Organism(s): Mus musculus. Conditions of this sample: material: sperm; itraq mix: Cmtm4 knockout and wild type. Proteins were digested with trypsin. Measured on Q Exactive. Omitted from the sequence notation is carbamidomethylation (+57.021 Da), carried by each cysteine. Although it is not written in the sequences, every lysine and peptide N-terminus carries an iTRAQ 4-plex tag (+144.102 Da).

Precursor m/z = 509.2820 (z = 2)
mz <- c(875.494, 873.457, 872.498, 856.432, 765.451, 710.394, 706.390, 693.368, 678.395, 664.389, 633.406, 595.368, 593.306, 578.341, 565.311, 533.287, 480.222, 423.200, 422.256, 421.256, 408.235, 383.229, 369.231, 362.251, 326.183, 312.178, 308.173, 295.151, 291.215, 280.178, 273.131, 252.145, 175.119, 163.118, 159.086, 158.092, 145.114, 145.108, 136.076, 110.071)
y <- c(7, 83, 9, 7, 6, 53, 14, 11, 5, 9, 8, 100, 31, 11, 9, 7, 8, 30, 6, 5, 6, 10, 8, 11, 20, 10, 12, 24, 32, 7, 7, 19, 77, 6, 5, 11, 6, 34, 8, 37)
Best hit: YN(+0.98)GLIHR, probability 99%
Chemical formula: C43[13C]3H72N13[15N]O12 | Share of listed intensity explained: 65% | Bond coverage: 6 of 6 | Source protein: Large ribosomal subunit protein eL28 (Rpl28, P41105) | Residues: 40-46 | Organism: Mus musculus | Precursor neutral mass: 1016.549 Da | Residues whose order the peaks leave open: none
Peak labels: y5 595.37 | y1 175.12 | y6 710.39 | H immonium 110.07 | intact tag 145.11 | b4 593.31 | b2 423.20 | y2-17 295.15 | b5 706.39 | b1 308.17 | y6-17 693.37 | y5-17 578.34 | y1-17 158.09 | y2 312.18 | a4 565.31 | b3 480.22 | Y immonium 136.08 | a1 280.18 | y3-17 408.24 | int. GLIH 421.26 | a5 678.40